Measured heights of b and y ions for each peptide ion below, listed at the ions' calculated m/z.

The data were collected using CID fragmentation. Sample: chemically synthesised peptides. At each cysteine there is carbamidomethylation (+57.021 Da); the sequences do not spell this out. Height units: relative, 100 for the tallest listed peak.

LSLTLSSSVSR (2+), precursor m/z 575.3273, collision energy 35
(175.119 1%) y1
(201.123 4%) b2
(262.151 6%) y2
(314.207 2%) b3
(361.219 6%) y3
(368.203 2%) y7++
(415.255 15%) b4
(418.727 1%) y8++
(448.251 16%) y4
(475.269 19%) y9++
(518.785 4%) y10++
(528.339 23%) b5
(535.283 46%) y5
(615.371 9%) b6
(622.315 100%) y6
(702.403 3%) b7
(735.400 38%) y7
(789.435 2%) b8
(836.447 35%) y8
(888.504 3%) b9
(949.531 14%) y9
(975.536 2%) b10
(1036.563 3%) y10

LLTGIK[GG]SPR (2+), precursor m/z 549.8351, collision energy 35
(175.119 3%) y1
(227.175 11%) b2
(272.172 9%) y2
(301.174 1%) y4++
(328.223 6%) b3
(357.716 3%) y5++
(359.204 28%) y3
(385.245 6%) b4
(386.227 5%) y6++
(436.751 100%) y7++
(462.779 1%) b8++
(493.293 26%) y8++
(498.329 15%) b5
(601.342 42%) y4
(714.426 5%) y5
(740.466 17%) b6
(771.447 20%) y6
(827.499 5%) b7
(872.495 35%) y7

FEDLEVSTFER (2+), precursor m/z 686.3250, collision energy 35
(277.118 15%) b2
(304.162 4%) y2
(392.145 27%) b3
(451.230 13%) y3
(505.229 15%) b4
(552.278 22%) y4
(612.791 2%) y10++
(634.272 36%) b5
(639.310 100%) y5
(733.340 43%) b6
(738.378 76%) y6
(820.372 9%) b7
(867.421 55%) y7
(921.420 4%) b8
(980.505 13%) y8
(1068.488 2%) b9
(1095.532 38%) y9
(1197.531 3%) b10
(1224.574 1%) y10

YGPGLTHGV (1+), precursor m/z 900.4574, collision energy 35
(312.167 20%) y3
(413.214 26%) y4
(488.250 4%) b5
(526.298 6%) y5
(583.320 24%) y6
(589.298 5%) b6
(680.373 100%) y7
(726.357 92%) b7
(737.394 16%) y8
(783.378 70%) b8

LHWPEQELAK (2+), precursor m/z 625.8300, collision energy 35
(251.150 58%) b2
(331.234 1%) y3
(437.230 69%) b3
(460.277 1%) y4
(500.759 4%) y8++
(517.259 2%) b8++
(534.282 1%) b4
(552.777 1%) b9++
(569.288 19%) y9++
(588.335 4%) y5
(663.325 1%) b5
(717.378 2%) y6
(791.383 1%) b6
(814.430 88%) y7
(920.426 2%) b7
(1000.510 100%) y8
(1033.510 2%) b8
(1104.547 3%) b9

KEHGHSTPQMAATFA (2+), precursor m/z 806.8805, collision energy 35
(258.145 1%) b2
(338.171 2%) y3
(395.204 3%) b3
(409.208 1%) y4
(452.225 2%) b4
(480.245 2%) y5
(501.741 2%) b9++
(567.261 3%) b10++
(589.284 10%) b5
(602.780 18%) b11++
(611.286 4%) y6
(638.299 44%) b12++
(676.316 9%) b6
(678.312 2%) y13++
(688.822 48%) b13++
(739.344 9%) y7
(742.833 3%) y14++
(762.357 100%) b14++
(777.364 23%) b7
(836.397 21%) y8
(937.445 4%) y9
(1002.475 8%) b9
(1024.477 2%) y10
(1133.516 14%) b10
(1161.536 3%) y11
(1204.553 13%) b11
(1218.557 6%) y12
(1275.590 11%) b12
(1355.616 4%) y13
(1376.638 1%) b13

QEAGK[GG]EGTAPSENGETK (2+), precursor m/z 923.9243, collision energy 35
(386.167 2%) b4
(434.225 2%) y4
(548.267 8%) y5
(628.305 2%) b5
(677.310 3%) y6
(731.344 2%) y13++
(757.348 2%) b6
(759.855 6%) y14++
(764.342 4%) y7
(795.374 15%) y15++
(850.872 2%) b16++
(859.895 1%) y16++
(861.395 69%) y8
(915.417 100%) b8
(932.432 18%) y9
(986.454 10%) b9
(1033.480 4%) y10
(1090.501 23%) y11
(1219.544 13%) y12
(1299.581 1%) b12
(1518.703 2%) y14
(1589.740 2%) y15